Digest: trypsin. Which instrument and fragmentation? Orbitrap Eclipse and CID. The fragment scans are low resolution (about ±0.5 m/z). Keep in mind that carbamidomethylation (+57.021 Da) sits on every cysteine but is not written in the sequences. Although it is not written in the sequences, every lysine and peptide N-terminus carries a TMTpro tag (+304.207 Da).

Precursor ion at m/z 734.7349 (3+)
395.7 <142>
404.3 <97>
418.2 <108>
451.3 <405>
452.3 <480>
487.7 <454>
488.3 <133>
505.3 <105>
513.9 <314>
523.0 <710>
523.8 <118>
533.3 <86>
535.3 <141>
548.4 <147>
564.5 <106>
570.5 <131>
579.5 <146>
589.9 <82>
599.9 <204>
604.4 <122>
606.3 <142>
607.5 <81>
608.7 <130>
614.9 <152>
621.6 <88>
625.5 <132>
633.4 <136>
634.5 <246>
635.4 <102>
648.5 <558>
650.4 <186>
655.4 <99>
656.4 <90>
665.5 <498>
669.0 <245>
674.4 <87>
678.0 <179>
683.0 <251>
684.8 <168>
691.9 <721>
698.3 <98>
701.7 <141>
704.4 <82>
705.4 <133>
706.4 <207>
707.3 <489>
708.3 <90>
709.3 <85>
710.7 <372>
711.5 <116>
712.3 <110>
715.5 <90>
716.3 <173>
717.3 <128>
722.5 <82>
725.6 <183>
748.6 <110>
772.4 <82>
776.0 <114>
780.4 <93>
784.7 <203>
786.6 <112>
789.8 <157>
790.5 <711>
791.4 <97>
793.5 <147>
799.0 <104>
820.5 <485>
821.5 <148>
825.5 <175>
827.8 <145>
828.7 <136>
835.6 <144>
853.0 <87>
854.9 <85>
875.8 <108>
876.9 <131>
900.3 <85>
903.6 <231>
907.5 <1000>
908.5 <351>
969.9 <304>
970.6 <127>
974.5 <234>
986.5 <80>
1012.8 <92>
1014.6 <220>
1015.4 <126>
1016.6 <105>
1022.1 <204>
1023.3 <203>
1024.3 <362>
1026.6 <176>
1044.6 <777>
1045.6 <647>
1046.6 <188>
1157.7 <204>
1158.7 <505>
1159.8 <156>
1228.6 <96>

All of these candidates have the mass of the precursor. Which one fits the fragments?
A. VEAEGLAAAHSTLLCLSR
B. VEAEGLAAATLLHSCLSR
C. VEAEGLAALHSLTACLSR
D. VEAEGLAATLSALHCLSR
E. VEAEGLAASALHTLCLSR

Answer: C
Looking at matched b and y ions, we get 19 for A, 19 for B, 27 for C, 18 for D and 19 for E.

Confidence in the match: 0.99
Ion assignments: b1 (404.3), y9 2+ (523.0), b2 (533.3), y4 (535.3), y10 2+ (579.5), b3 (604.4), y5 (606.3), y11 2+ (614.9), b10 2+ (648.5), y12 2+ (650.4), b11 2+ (691.9), y6 (707.3), y6 13C (708.3), b12 2+ (748.6), b5-H2O (772.4), b5 (790.5), b5 13C (791.4), b13 2+ (799.0), y7 (820.5), y7 13C (821.5), y16 2+ (835.6), y8 (907.5), y8 13C (908.5), b7 (974.5), b17 2+ (1014.6), y9 (1044.6), y10 (1157.7), b9 (1158.7), b9 13C (1159.8), y11 (1228.6)